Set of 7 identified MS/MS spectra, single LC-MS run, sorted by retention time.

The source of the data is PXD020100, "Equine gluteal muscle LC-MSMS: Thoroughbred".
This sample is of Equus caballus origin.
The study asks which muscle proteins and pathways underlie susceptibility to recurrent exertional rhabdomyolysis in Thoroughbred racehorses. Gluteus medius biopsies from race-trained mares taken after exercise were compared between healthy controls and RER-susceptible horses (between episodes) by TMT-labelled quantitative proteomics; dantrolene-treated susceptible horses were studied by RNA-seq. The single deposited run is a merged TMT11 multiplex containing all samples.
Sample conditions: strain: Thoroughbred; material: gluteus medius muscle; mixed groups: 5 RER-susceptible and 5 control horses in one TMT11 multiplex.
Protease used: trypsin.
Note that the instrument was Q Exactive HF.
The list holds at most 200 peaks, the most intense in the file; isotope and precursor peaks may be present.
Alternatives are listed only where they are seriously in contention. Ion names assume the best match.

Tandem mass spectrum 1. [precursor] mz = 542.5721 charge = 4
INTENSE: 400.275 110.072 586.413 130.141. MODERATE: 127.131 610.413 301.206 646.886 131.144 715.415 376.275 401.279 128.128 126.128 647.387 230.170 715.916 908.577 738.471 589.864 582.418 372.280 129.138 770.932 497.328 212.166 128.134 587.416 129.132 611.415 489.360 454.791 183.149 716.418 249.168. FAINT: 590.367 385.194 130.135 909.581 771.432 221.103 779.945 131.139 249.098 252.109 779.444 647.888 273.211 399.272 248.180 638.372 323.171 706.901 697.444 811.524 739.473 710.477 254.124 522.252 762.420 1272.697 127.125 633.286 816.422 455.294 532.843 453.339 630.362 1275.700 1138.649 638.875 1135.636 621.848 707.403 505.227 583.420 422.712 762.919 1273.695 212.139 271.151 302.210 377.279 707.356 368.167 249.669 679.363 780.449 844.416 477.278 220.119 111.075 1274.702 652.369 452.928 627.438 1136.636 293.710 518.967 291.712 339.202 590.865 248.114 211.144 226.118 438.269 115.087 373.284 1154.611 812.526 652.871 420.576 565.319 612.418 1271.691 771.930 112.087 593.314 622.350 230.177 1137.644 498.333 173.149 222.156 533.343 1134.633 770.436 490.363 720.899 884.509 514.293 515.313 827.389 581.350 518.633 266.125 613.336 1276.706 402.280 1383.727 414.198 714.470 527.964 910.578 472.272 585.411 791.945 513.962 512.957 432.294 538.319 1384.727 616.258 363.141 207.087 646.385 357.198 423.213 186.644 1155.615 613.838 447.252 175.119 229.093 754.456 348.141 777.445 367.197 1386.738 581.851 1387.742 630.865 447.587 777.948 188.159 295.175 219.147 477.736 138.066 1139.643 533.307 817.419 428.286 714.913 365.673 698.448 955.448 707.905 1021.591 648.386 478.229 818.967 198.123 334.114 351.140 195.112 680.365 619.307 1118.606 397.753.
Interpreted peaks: b2 (400.275); Imm-H (110.072); y3 (586.413); reporter (130.141); reporter (127.131); b4 (610.413); b1 (301.206); y9(2+) (646.886); reporter (131.144); y10(2+) (715.415); y1 (376.275); b2 13C (401.279); reporter (128.128); reporter (126.128); y9(2+) 13C (647.387); cleaved tag (230.170); y10(2+) 13C (715.916); y6 (908.577); b5 (738.471); y8(2+) (589.864); a4 (582.418); a2 (372.280); reporter (129.138); y11-17(2+) (770.932); b3 (497.328); reporter (128.134); y3 13C (587.416); reporter (129.132); b4 13C (611.415); y2 (489.360); y6(2+) (454.791); internal-PI-28 (183.149); y10(2+) 13C2 (716.418); y8(2+) 13C (590.367); internal-NNR (385.194); reporter (130.135); y6 13C (909.581); y11-17(2+) 13C (771.432); y11(2+) 13C (779.945); reporter (131.139); internal-HN (252.109); y11(2+) (779.444); y9(2+) 13C2 (647.888); a1 (273.211); y9-17(2+) (638.372); internal-PPQ (323.171); y10-17(2+) (706.901); y4-17 (697.444); y5 (811.524); b5 13C (739.473); a5 (710.477); internal-HNNR (522.252); reporter (127.125); y6(2+) 13C (455.294); y7(2+) (532.843); b9(2+) (630.362); y9-17(2+) 13C (638.875); b9-17(2+) (621.848); y10-17(2+) 13C (707.403); a4 13C (583.420); internal-NR (271.151); b1 13C (302.210); y1 13C (377.279); y11(2+) 13C2 (780.449); y10(3+) (477.278); Imm-H 13C (111.075); b10(3+) (452.928); y3(2+) (293.710); internal-PIQ (339.202); y8(2+) 13C2 (590.865); internal-PI (211.144); internal-PQ (226.118); b6(2+) (438.269); a2 13C (373.284); y5 13C (812.526); b9(3+) (420.576); b4 13C2 (612.418); y11-17(2+) 13C2 (771.930); Imm-R-17 (112.087); b9-17(2+) 13C (622.350); b3 13C (498.333); y7(2+) 13C (533.343); y2 13C (490.363); y13(2+) (884.509); y8-17(2+) (581.350); internal-QH (266.125); b2 13C2 (402.280); y4 (714.470); b12(3+) (527.964); y6 13C2 (910.578); precursor-17(4+) (538.319); internal-NN (229.093); y8-17(2+) 13C (581.851); b9(2+) 13C (630.865); internal-PPQPL (533.307); y4-17 13C (698.448); y10-17(2+) 13C2 (707.905); y9(2+) 13C3 (648.386); internal-PQ-28 (198.123); internal-PP (195.112); y5-17(2+) (397.753)
Best candidate: [+229.1629]-AVPIQHNNRPPQPLK[+229.1629]
Conf.: very high, 99%
Calculated monoisotopic mass: 2166.2791 Da
Share of listed intensity explained: 82%
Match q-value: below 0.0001

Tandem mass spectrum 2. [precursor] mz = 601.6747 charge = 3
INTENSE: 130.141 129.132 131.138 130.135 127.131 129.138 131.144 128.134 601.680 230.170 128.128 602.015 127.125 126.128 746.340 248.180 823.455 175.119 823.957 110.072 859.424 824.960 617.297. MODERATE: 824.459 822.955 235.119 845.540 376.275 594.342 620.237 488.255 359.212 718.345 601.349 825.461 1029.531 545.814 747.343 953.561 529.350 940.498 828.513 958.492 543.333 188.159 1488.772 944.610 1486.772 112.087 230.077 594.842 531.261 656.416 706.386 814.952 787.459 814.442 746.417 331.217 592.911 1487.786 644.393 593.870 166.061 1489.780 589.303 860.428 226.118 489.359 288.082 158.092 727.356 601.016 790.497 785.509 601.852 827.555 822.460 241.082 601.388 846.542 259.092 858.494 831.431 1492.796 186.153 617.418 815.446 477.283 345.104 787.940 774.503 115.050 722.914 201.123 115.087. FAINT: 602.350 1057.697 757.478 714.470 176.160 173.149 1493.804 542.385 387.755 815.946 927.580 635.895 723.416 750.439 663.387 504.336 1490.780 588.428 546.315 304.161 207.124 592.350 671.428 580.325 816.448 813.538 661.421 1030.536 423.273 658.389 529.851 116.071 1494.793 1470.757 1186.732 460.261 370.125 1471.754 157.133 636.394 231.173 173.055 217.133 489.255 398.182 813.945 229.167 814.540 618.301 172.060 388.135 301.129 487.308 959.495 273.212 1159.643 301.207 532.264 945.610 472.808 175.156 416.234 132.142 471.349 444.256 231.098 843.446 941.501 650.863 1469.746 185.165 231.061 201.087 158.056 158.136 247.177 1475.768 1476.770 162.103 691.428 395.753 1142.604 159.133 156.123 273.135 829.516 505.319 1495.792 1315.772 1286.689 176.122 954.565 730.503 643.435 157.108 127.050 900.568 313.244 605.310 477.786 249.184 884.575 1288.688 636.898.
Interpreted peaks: reporter (130.141); reporter (129.132); reporter (131.138); reporter (130.135); reporter (127.131); reporter (129.138); reporter (131.144); reporter (128.134); precursor(3+) (601.680); cleaved tag (230.170); reporter (128.128); precursor(3+) 13C (602.015); reporter (127.125); reporter (126.128); b4 (746.340); y1 (175.119); b5 (859.424); b3 (617.297); y5 (845.540); b2 (488.255); b1 (359.212); a4 (718.345); b7 (1029.531); b4 13C (747.343); y7(2+) (529.350); y5-17 (828.513); b6 (958.492); y6 (944.610); Imm-R-17 (112.087); y3(2+) (331.217); y3-17 (644.393); y8(2+) (593.870); a3 (589.303); b5 13C (860.428); y1-17 (158.092); y5 13C (846.542); a5 (831.431); y4 (774.503); y10(2+) (722.914); precursor(3+) 13C2 (602.350); y7 (1057.697); y4-17 (757.478); internal-ALK[+229.1629] (542.385); y4(2+) (387.755); y6-17 (927.580); y10(2+) 13C (723.416); b9(2+) (750.439); y2 (304.161); internal-ALK[+229.1629]E (671.428); y3 (661.421); b7 13C (1030.536); y5(2+) (423.273); y9(2+) (658.389); y7(2+) 13C (529.851); y8 (1186.732); a2 (460.261); internal-EEE-18 (370.125); cleaved tag 13C (231.173); b2 13C (489.255); b3 13C (618.301); internal-EEE (388.135); b6 13C (959.495); y6 13C (945.610); y6(2+) (472.808); reporter 13C (132.142); b8 (1142.604); y5-17 13C (829.516); y9 (1315.772); y1 13C (176.122); y1-18 (157.108)
Best candidate: [+229.1629]-EEEELVALK[+229.1629]ER
Conf.: very high, 99%
Calculated monoisotopic mass: 1802.0191 Da
Share of listed intensity explained: 65%
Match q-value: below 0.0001

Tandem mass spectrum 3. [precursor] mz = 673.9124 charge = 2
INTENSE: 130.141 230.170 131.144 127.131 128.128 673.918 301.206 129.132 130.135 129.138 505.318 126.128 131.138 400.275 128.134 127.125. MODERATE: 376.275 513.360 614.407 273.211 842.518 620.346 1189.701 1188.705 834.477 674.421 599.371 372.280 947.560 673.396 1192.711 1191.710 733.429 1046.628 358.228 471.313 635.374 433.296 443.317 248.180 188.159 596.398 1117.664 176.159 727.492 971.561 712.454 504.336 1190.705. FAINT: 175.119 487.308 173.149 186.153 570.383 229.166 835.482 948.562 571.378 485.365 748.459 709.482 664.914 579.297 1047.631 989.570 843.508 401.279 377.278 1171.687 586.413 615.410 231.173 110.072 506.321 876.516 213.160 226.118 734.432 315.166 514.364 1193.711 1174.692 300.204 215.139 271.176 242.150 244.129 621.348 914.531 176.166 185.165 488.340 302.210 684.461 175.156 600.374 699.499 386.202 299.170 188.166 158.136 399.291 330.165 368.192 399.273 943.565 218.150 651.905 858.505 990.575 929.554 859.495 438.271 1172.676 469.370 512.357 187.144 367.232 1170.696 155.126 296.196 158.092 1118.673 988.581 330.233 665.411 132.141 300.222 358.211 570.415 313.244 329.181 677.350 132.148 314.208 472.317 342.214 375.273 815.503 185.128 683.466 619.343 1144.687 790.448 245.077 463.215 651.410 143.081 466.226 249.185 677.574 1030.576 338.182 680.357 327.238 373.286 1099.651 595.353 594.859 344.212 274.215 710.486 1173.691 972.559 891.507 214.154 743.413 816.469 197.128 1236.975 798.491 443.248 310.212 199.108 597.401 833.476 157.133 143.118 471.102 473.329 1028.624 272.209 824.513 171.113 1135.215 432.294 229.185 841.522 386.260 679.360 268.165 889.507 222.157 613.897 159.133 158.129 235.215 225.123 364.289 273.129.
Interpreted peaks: reporter (130.141); cleaved tag (230.170); reporter (131.144); reporter (127.131); reporter (128.128); precursor(2+) (673.918); b1 (301.206); reporter (129.132); reporter (130.135); reporter (129.138); reporter (126.128); reporter (131.138); reporter (128.134); reporter (127.125); y1 (376.275); a1 (273.211); precursor(2+) 13C (674.421); b4 (599.371); y8 (1046.628); b2 (358.228); b3 (471.313); y4 (635.374); y2 (433.296); a3 (443.317); b8 (971.561); b5 (712.454); y3 (504.336); y3-17 (487.308); a4 (571.378); y5 (748.459); precursor-18(2+) (664.914); y8 13C (1047.631); y1 13C (377.278); cleaved tag 13C (231.173); y6 (876.516); b7 (914.531); b1 13C (302.210); a5 (684.461); b4 13C (600.374); internal-GIQ (299.170); a8 (943.565); y6-17 (859.495); a2 (330.233); precursor-18(2+) 13C (665.411); reporter 13C (132.141); reporter 13C (132.148); b3 13C (472.317); a1 13C (274.215); b8 13C (972.559)
Best candidate: [+229.1629]-AGIQIMAGK[+229.1629]
Conf.: very high, 99%
Calculated monoisotopic mass: 1345.8157 Da
Share of listed intensity explained: 67%
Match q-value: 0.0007
Looks chimeric with: [+229.1629]-AVLTIDEK[+229.1629], charge 2, m/z 673.91; its peaks: b2 (400.275); y2 (505.318); b3 (513.360); b4 (614.407); y3 (620.346); b5 (727.492); y4 (733.429); y5 (834.477); b6 (842.518); y6 (947.560)

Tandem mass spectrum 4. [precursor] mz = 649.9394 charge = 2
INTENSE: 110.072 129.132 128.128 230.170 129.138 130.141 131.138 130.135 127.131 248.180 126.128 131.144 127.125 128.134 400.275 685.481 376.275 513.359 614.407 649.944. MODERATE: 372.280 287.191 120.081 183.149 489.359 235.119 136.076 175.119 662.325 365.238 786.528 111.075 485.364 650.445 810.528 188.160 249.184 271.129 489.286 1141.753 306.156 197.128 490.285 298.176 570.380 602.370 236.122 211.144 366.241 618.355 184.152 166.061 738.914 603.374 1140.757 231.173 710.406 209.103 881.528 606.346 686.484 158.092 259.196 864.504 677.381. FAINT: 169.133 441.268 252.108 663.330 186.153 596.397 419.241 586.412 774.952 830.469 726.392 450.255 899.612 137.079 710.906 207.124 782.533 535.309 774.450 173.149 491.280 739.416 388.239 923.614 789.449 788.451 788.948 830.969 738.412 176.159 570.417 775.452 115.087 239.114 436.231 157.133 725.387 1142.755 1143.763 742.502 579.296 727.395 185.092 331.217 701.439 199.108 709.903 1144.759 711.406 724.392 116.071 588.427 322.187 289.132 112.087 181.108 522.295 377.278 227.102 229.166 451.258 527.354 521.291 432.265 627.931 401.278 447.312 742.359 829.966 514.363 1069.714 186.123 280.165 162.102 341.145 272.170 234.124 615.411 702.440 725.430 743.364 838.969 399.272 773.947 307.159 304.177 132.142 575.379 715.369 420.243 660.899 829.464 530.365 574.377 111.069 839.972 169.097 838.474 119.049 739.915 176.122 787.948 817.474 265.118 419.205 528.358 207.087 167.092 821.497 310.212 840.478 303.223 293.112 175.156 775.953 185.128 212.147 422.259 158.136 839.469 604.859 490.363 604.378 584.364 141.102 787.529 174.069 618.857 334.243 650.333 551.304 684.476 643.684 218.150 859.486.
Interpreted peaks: reporter (129.132); reporter (128.128); cleaved tag (230.170); reporter (129.138); reporter (130.141); reporter (131.138); reporter (130.135); reporter (127.131); reporter (126.128); reporter (131.144); reporter (127.125); reporter (128.134); b2 (400.275); y4 (685.481); y1 (376.275); b3 (513.359); b4 (614.407); precursor(2+) (649.944); a2 (372.280); b1 (287.191); y2 (489.359); y5 (786.528); a3 (485.364); precursor(2+) 13C (650.445); b6 (810.528); internal-TPV (298.176); cleaved tag 13C (231.173); y4 13C (686.484); a1 (259.196); b4-18 (596.397); a4 (586.412); y6 (899.612); a6 (782.533); b7 (923.614); y3-18 (570.417); y3 (588.427); y1 13C (377.278); b2 13C (401.278); b3 13C (514.363); internal-TPV-18 (280.165); b4 13C (615.411); reporter 13C (132.142); internal-PVI (310.212); y2 13C (490.363); y5 13C (787.529)
Best candidate: [+229.1629]-GLITPVIK[+229.1629]
Conf.: very high, 99%
Calculated monoisotopic mass: 1297.8739 Da
Share of listed intensity explained: 59%
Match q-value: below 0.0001

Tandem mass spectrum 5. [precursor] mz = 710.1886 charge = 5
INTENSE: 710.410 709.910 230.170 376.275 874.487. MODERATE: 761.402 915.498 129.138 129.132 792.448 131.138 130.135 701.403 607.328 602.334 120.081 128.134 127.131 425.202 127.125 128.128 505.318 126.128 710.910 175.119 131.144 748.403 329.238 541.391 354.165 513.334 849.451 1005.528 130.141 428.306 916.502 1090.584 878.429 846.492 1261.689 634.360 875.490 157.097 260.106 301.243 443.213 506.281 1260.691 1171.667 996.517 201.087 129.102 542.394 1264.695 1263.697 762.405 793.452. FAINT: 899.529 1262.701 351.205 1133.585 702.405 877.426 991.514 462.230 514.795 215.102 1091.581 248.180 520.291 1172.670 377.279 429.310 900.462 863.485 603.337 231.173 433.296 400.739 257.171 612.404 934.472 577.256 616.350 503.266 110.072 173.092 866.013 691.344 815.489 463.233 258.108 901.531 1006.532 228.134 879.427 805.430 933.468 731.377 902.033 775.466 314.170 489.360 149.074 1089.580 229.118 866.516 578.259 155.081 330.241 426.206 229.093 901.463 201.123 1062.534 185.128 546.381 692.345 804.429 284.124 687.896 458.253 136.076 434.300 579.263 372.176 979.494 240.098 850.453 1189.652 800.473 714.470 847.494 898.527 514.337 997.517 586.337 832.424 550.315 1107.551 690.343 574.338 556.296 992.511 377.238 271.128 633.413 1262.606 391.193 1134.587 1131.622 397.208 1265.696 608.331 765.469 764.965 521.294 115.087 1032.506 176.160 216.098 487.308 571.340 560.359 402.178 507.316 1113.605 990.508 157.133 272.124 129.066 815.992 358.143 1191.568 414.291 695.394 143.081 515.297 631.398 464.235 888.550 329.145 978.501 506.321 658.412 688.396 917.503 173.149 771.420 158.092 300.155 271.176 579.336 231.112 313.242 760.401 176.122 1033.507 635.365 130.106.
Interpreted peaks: cleaved tag (230.170); y1 (376.275); b7 (915.498); reporter (129.138); reporter (129.132); reporter (131.138); reporter (130.135); b5 (701.403); b4 (602.334); Imm-F (120.081); reporter (128.134); reporter (127.131); reporter (127.125); reporter (128.128); reporter (126.128); reporter (131.144); y2 (513.334); reporter (130.141); b7 13C (916.502); y8 (1171.667); b5 13C (702.405); y8 13C (1172.670); y1 13C (377.279); b4 13C (603.337); cleaved tag 13C (231.173); y2(2+) (257.171); y3 (612.404); b3 (503.266); Imm-H (110.072); y11(2+) (866.013); y10(2+) (815.489); internal-EAG (258.108); y12(2+) (901.531); y12(2+) 13C (902.033); y4 (775.466); internal-VVD (314.170); y11(2+) 13C (866.516); internal-GGN (229.093); internal-PGE (284.124); Imm-Y (136.076); internal-EAG-18 (240.098); b6 (800.473); y2 13C (514.337); y8(2+) (586.337); a4 (574.338); internal-PGEL (397.208); y9(2+) 13C (765.469); y9(2+) (764.965); internal-TTK[+229.1629] (560.359); internal-AAE (272.124); y10(2+) 13C (815.992); internal-ATTK[+229.1629] (631.398); y5 (888.550); internal-AEAG (329.145); b7 13C2 (917.503); internal-DLA (300.155)
Best candidate: [+229.1629]-EGSVVVDLAAEAGGNFATTK[+229.1629]PGELYVHK[+229.1629]
Conf.: high, 90%
Calculated monoisotopic mass: 3545.9338 Da
Share of listed intensity explained: 33%
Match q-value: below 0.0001
Looks chimeric with: [+229.1629]-FETPGIMQFTNEEK[+229.1629], charge 3, m/z 710.37; its peaks: y2 (505.318); b2 (506.281); b3 (607.328); y3 (634.360); y4 (748.403); b5 (761.402); y5 (849.451); b6 (874.487); y6 (996.517); b7 (1005.528); b8 (1133.585)

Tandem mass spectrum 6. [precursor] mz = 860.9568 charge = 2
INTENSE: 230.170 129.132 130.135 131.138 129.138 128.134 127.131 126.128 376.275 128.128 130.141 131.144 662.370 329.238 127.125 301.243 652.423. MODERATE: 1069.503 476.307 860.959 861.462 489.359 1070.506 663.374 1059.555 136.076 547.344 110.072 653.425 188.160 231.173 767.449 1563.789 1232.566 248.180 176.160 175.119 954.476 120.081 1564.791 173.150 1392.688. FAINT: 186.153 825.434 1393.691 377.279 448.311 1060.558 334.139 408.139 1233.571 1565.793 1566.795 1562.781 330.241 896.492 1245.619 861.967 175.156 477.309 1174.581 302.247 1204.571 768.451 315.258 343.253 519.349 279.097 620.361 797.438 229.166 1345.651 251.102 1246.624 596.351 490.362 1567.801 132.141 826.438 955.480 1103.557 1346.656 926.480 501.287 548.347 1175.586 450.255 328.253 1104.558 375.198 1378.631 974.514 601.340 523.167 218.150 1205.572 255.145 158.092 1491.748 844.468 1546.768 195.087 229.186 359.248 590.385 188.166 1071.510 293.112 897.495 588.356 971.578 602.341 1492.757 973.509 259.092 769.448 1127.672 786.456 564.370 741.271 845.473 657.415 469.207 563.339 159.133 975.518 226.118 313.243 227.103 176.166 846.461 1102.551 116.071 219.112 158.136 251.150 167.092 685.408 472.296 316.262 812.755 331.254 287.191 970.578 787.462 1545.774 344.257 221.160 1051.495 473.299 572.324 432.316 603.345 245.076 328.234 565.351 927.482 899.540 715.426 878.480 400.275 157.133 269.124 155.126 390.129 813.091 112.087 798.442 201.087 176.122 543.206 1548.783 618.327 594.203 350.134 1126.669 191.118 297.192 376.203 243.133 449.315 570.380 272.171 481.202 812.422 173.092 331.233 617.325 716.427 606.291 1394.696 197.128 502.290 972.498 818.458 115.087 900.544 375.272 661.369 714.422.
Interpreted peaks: cleaved tag (230.170); reporter (129.132); reporter (130.135); reporter (131.138); reporter (129.138); reporter (128.134); reporter (127.131); reporter (126.128); y1 (376.275); reporter (128.128); reporter (130.141); reporter (131.144); b4 (662.370); b1 (329.238); reporter (127.125); a1 (301.243); y3 (652.423); b7 (1069.503); b2 (476.307); precursor(2+) (860.959); precursor(2+) 13C (861.462); y2 (489.359); b7 13C (1070.506); b4 13C (663.374); y6 (1059.555); Imm-Y (136.076); b3 (547.344); y3 13C (653.425); cleaved tag 13C (231.173); y4 (767.449); b8 (1232.566); b6 (954.476); Imm-F (120.081); y9 (1392.688); b5 (825.434); y9 13C (1393.691); y1 13C (377.279); a2 (448.311); y6 13C (1060.558); internal-FAD (334.139); internal-DYE (408.139); b8 13C (1233.571); b1 13C (330.241); y5 (896.492); y8 (1245.619); precursor(2+) 13C2 (861.967); b2 13C (477.309); y7 (1174.581); a1 13C (302.247); a8 (1204.571); y4 13C (768.451); a3 (519.349); internal-DY (279.097); a5 (797.438); b9 (1345.651); internal-DY-28 (251.102); y8 13C (1246.624); y2 13C (490.362); reporter 13C (132.141); b5 13C (826.438); b6 13C (955.480); b9 13C (1346.656); a6 (926.480); b3 13C (548.347); y7 13C (1175.586); internal-DYED (523.167); a8 13C (1205.572); y1-17 (359.248); b7 13C2 (1071.510); internal-YE (293.112); y5 13C (897.495); y4 13C2 (769.448); internal-FA (219.112); b7-18 (1051.495); internal-ED (245.076); a6 13C (927.482); y5-18 (878.480); internal-DYE-18 (390.129); a5 13C (798.442); internal-ADY (350.134); internal-FA-28 (191.118); a2 13C (449.315); y9 13C2 (1394.696)
Best candidate: [+229.1629]-VFADYEDYIK[+229.1629]
Conf.: very high, 99%
Calculated monoisotopic mass: 1719.9125 Da
Share of listed intensity explained: 85%
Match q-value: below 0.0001
Looks chimeric with: [+229.1629]-IEELEEEIEAER, charge 2, m/z 859.43; its peaks: y1 (175.119); y3 (375.198); b2 (472.296); b3 (601.340); y5 (617.325); b4 (714.422)

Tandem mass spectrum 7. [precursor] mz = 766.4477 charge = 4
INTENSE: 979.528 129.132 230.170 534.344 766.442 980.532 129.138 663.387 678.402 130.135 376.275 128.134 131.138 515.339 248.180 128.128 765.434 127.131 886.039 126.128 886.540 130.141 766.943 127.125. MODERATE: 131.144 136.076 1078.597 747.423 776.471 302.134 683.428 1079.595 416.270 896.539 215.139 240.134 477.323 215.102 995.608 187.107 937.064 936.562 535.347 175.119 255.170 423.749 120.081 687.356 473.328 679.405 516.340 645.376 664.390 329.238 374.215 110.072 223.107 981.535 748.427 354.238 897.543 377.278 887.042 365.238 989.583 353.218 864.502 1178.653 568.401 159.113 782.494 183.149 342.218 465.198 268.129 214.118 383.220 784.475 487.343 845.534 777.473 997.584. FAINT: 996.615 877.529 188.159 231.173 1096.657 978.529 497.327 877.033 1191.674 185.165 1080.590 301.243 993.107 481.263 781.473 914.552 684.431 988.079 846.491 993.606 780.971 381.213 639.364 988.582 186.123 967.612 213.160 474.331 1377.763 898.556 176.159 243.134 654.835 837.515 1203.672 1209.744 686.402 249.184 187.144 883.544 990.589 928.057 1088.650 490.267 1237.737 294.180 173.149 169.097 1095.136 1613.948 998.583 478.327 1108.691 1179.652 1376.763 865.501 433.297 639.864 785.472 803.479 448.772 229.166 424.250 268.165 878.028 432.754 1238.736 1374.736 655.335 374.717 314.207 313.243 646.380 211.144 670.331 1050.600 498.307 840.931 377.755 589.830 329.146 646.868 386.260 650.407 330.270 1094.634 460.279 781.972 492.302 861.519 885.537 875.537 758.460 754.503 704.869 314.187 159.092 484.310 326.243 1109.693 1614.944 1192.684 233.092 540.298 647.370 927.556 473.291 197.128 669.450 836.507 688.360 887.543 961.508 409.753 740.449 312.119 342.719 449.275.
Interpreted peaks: b7 (979.528); reporter (129.132); cleaved tag (230.170); y3 (534.344); b7 13C (980.532); reporter (129.138); y4 (663.387); b4 (678.402); reporter (130.135); y1 (376.275); reporter (128.134); reporter (131.138); b3 (515.339); reporter (128.128); reporter (127.131); y12(2+) (886.039); reporter (126.128); y12(2+) 13C (886.540); reporter (130.141); reporter (127.125); reporter (131.144); Imm-Y (136.076); b8 (1078.597); b5-18 (747.423); y5 (776.471); internal-SVD (302.134); internal-PLK[+229.1629]D (683.428); b8 13C (1079.595); b2 (416.270); internal-PLK[+229.1629]DVN (896.539); internal-IT (215.139); y2 (477.323); internal-VD (215.102); internal-SV (187.107); y13(2+) 13C (937.064); y13(2+) (936.562); y3 13C (535.347); b4 13C (679.405); b3 13C (516.340); y4-18 (645.376); y4 13C (664.390); b1 (329.238); b7 13C2 (981.535); b5-18 13C (748.427); internal-PLK[+229.1629]DVN 13C (897.543); y1 13C (377.278); y12(2+) 13C2 (887.042); y7 (989.583); b6 (864.502); internal-PLK[+229.1629] (568.401); internal-SV-28 (159.113); internal-PLK[+229.1629]DV (782.494); internal-PL-28 (183.149); internal-YSVD (465.198); internal-VN (214.118); a3 (487.343); y5 13C (777.473); y12-18(2+) 13C (877.529); cleaved tag 13C (231.173); b3-18 (497.327); y12-18(2+) (877.033); b9 (1191.674); internal-VI-28 (185.165); b8 13C2 (1080.590); a1 (301.243); y14(2+) (993.107); y10(2+) 13C (781.473); internal-PLK[+229.1629]D 13C (684.431); b14(2+) (988.079); b6-18 (846.491); y14(2+) 13C (993.606); y10(2+) (780.971); b14(2+) 13C (988.582); internal-VN-28 (186.123); internal-VI (213.160); internal-IE (243.134); y11(2+) (837.515); y9 (1203.672); internal-K[+229.1629]DVN (686.402); internal-IT-28 (187.144); y7 13C (990.589); y13-17(2+) (928.057); y8 (1088.650); internal-SV-18 (169.097); b16(2+) 13C (1095.136); y2 13C (478.327); b6 13C (865.501); y12-18(2+) 13C2 (878.028); internal-VIT (314.207); y4-18 13C (646.380); internal-PL (211.144); a8 (1050.600); internal-DVN (329.146); a4 (650.407); b16(2+) (1094.634); y10(2+) 13C2 (781.972); y6 (875.537); y5-18 (758.460); b9 13C (1192.684); y13-18(2+) (927.556); internal-K[+229.1629]D (473.291); internal-IT-18 (197.128); internal-TPLK[+229.1629] (669.450); a6 (836.507); y12(2+) 13C3 (887.543)
Best candidate: [+229.1629]-VSVYSVDVITPLK[+229.1629]DVNVIEGTK[+229.1629]
Conf.: very high, 99%
Calculated monoisotopic mass: 3061.7883 Da
Share of listed intensity explained: 73%
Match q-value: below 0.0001